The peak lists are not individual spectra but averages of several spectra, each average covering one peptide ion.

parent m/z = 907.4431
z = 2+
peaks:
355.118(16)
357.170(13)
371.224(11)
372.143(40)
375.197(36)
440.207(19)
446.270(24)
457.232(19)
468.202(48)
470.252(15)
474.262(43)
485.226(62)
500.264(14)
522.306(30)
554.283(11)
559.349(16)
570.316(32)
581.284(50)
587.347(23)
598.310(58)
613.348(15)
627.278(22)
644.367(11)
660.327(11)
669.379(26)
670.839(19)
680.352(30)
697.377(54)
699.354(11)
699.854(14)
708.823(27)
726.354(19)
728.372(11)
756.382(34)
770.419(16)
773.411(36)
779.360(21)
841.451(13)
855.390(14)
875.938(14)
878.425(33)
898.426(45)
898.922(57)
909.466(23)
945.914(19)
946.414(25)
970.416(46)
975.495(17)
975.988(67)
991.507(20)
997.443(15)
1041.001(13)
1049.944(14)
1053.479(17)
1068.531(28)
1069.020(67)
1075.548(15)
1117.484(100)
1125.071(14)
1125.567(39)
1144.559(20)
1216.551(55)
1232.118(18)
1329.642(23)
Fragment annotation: 627.278 y5 | 726.354 y6 +V | 855.390 y7 +E | 970.416 y8 +D | 1117.484 y9 +F | 1216.551 y10 +V | 1329.642 y11 +L | 372.143 b4 | 485.226 b5 +L | 598.310 b6 +L | 697.377 b7 +V | 1053.479 y9-64 | 355.118 b4-17 | 468.202 b5-17 | 581.284 b6-17 | 680.352 b7-17 | 457.232 a5 | 570.316 a6 | 669.379 a7 | 898.426 prec-18^2 | 898.922 prec-17^2 | 357.170 internal DGAL
Likeliest peptide: QDGALLVFDEVM[Oxidation]TGFR
Conf.: almost certain, 99%
Calculated monoisotopic mass: 1812.8716 Da | Intensity explained: 47% | Backbone bonds with an ion: 8 of 15

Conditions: The sample analysed here came from Zea mays. MS2 fragmentation method: CID.